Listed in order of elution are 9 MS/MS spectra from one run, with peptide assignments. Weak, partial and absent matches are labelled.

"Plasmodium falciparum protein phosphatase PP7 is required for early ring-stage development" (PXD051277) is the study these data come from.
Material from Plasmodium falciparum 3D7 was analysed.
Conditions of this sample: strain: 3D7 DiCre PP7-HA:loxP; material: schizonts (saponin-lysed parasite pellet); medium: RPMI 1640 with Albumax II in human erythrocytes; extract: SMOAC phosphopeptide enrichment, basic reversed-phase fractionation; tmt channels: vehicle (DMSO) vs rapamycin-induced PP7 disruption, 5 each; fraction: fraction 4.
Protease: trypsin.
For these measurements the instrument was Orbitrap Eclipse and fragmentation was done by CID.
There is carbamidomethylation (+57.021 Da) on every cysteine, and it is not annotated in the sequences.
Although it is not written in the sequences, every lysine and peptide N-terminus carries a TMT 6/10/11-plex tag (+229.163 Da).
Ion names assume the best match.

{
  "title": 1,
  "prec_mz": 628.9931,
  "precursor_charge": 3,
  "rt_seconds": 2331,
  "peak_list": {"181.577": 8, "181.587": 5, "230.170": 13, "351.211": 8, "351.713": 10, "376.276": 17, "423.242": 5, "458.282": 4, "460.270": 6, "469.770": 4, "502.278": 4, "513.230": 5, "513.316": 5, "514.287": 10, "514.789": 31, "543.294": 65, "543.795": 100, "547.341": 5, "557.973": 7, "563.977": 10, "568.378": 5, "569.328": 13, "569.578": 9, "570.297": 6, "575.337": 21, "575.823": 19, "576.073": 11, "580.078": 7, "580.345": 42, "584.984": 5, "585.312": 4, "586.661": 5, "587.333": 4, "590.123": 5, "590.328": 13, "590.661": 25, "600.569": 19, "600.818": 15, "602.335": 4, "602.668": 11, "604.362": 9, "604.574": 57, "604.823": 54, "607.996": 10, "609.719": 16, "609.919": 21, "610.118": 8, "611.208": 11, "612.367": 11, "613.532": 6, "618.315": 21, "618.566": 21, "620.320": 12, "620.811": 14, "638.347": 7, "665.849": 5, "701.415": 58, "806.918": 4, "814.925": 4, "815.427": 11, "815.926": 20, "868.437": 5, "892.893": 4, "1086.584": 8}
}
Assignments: nothing assigned
Proposed peptide: no confident match

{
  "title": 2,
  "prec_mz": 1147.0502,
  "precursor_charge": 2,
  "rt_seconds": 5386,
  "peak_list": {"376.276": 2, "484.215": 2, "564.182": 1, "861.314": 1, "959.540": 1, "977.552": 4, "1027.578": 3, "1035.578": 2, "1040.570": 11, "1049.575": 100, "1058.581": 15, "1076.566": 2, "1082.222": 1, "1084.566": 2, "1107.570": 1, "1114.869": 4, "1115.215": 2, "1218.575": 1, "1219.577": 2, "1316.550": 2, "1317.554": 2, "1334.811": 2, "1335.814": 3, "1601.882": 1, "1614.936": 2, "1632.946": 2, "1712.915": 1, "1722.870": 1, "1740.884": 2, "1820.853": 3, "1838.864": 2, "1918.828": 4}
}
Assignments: nothing assigned
Proposed peptide: unassigned

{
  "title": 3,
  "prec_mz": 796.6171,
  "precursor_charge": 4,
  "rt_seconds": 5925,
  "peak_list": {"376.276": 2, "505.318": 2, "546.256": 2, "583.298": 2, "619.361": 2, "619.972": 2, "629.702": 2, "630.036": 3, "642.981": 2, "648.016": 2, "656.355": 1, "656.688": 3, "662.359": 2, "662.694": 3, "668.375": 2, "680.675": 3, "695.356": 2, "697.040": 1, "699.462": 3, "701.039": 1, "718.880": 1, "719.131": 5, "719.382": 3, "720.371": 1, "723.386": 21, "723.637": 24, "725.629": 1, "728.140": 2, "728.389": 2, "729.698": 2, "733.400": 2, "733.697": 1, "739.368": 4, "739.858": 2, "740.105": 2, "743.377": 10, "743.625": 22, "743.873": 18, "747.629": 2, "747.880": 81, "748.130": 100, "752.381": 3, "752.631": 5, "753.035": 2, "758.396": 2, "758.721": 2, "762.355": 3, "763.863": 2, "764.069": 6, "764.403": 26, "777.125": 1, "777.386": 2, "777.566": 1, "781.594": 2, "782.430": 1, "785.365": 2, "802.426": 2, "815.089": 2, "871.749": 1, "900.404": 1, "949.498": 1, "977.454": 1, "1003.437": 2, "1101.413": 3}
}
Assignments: nothing assigned
Proposed peptide: no peptide assigned

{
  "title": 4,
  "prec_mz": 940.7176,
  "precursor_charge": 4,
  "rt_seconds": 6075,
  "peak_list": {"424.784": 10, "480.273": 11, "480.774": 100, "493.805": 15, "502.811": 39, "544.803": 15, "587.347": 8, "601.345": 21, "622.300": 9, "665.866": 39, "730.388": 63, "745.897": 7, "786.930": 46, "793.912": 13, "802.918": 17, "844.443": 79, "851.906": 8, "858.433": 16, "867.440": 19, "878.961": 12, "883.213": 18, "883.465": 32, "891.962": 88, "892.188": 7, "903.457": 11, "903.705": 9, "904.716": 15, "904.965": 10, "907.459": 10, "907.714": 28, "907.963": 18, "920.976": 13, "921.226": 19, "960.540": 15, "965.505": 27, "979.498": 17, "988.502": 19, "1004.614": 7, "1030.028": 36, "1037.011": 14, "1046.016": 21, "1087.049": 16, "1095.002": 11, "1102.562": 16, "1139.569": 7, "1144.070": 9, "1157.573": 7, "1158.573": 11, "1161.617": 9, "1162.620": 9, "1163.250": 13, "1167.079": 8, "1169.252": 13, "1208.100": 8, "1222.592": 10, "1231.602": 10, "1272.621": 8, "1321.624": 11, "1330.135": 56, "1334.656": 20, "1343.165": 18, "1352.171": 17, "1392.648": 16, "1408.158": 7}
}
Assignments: nothing assigned
Proposed peptide: no peptide assigned

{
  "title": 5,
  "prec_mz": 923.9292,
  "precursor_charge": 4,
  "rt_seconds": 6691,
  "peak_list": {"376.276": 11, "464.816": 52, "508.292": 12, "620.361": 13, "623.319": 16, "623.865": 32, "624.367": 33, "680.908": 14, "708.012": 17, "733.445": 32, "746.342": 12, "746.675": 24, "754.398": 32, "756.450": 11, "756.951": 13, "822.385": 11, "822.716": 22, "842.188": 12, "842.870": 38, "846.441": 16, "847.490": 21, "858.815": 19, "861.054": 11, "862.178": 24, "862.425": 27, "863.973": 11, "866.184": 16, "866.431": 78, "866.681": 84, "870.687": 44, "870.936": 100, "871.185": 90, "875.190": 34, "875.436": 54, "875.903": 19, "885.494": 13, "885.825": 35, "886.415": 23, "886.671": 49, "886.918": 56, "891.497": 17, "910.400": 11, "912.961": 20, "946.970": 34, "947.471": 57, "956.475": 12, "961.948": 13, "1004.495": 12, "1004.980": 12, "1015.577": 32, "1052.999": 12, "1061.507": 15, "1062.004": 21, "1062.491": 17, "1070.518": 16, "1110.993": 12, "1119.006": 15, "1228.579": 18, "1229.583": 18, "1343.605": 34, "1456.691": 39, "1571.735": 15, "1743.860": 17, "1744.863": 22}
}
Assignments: nothing assigned
Proposed peptide: unassigned

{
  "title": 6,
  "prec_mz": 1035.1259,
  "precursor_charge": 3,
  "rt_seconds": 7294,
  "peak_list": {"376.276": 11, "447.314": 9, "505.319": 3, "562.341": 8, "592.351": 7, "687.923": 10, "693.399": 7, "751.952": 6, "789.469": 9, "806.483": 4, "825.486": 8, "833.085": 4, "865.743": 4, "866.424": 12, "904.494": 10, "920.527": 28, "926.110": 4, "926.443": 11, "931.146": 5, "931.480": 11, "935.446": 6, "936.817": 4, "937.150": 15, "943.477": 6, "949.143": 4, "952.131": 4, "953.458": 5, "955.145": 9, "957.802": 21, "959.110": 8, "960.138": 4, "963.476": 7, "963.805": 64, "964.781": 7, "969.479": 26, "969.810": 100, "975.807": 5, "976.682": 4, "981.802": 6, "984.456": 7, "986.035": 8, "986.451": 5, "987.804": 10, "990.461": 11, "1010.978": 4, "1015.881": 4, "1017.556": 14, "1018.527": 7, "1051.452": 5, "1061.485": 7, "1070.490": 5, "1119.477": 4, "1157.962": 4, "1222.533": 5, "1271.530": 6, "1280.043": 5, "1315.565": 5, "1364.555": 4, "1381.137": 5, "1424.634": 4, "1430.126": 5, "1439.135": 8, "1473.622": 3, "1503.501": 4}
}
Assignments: nothing assigned
Proposed peptide: no confident match

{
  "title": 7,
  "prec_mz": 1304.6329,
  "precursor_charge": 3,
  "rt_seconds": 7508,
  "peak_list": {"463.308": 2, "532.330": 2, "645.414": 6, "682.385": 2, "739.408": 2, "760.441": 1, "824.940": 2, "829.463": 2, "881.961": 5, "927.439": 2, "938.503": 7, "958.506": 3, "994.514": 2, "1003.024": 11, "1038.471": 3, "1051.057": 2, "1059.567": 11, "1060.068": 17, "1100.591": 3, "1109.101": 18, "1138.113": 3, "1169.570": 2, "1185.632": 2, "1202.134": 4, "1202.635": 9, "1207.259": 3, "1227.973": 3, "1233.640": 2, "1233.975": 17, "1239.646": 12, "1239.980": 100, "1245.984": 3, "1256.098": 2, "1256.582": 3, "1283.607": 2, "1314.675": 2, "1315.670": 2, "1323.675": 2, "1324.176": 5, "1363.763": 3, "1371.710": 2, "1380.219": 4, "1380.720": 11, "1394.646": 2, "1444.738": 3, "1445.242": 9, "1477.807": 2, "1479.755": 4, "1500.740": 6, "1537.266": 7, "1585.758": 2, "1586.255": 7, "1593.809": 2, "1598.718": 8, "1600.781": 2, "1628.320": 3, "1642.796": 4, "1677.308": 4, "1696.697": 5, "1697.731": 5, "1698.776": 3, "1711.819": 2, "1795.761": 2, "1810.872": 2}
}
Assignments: nothing assigned
Proposed peptide: unassigned

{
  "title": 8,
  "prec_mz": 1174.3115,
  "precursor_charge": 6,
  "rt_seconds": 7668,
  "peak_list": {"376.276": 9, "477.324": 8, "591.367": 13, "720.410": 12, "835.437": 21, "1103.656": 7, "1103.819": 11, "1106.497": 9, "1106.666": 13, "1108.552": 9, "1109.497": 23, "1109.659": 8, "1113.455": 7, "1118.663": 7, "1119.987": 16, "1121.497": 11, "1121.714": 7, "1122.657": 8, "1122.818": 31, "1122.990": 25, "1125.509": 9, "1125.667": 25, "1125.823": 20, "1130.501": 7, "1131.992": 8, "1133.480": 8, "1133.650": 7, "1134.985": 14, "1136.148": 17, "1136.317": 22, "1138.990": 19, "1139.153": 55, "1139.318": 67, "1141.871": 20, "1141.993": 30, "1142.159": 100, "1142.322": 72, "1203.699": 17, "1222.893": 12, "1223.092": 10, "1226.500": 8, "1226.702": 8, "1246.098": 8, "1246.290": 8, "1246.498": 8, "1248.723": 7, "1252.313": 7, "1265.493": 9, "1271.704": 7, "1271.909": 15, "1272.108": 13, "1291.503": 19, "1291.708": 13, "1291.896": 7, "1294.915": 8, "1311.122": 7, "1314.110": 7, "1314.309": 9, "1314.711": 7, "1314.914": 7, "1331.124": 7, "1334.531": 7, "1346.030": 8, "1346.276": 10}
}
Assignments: nothing assigned
Proposed peptide: no peptide assigned

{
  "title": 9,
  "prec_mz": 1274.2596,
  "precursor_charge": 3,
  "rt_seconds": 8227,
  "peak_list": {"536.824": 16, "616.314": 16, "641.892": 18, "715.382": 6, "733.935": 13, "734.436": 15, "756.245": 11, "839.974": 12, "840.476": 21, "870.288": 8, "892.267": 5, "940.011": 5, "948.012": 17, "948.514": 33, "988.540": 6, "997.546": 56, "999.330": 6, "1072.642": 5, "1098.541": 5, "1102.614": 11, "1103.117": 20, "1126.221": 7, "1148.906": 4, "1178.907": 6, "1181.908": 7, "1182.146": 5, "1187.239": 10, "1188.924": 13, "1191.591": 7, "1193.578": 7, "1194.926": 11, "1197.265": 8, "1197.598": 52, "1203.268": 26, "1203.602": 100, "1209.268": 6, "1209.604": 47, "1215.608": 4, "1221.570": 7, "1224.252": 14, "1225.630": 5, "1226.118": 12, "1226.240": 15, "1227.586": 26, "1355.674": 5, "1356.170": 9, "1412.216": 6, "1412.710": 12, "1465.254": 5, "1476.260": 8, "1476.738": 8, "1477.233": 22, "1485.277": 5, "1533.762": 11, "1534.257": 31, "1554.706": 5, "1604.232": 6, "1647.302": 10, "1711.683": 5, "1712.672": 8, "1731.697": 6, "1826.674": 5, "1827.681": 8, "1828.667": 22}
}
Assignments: nothing assigned
Proposed peptide: no reliable match